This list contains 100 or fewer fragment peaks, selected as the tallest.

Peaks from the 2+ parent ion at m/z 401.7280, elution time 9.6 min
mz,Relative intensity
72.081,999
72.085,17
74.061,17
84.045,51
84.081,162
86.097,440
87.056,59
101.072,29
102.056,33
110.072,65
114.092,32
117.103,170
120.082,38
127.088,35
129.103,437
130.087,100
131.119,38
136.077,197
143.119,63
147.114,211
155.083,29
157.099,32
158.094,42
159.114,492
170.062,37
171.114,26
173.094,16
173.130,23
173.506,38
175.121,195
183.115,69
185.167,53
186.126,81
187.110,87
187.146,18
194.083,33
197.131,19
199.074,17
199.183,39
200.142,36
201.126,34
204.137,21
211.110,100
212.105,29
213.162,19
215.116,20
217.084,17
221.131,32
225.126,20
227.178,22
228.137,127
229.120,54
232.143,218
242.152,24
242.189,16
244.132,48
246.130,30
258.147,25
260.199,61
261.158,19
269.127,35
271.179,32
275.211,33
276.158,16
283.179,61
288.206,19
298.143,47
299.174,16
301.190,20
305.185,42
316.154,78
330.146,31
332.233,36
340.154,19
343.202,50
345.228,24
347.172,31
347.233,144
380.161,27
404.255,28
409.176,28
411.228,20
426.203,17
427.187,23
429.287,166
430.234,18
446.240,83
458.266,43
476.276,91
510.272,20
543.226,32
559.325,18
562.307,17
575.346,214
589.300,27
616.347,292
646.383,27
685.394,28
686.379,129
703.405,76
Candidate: SVGIVDGR
Est. probability: 99%
Elemental formula: C33H59N11O12 | Calculated mass: 801.4345 Da | Precursor mass error: +8.7 ppm | Bonds covered: 6 of 7 | Protein match: 5-methyltetrahydropteroyltriglutamate--homocysteine methyltransferase (MET6, P05694) | Location: 296-303 | Precursor neutral mass: 801.441 Da | Cleavage: one end was not made by the enzyme | Residues whose order the peaks leave open: S1-V2
Ions assigned:
72.081 → imm V
86.097 → imm L/I
158.094 → y1-NH3
159.114 → a2
175.121 → y1
187.110 → b2
215.116 → y2-NH3
232.143 → y2
244.132 → b3
330.146 → y3-NH3
347.172 → y3
446.240 → y4
559.325 → y5
616.347 → y6

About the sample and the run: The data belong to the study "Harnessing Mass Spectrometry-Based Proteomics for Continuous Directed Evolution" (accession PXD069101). organism=Saccharomyces cerevisiae. Conditions of this sample: method: nano C18 LC, Orbitrap Fusion DDA, label-free. Proteolysis was carried out with trypsin. How were the ions fragmented? By HCD.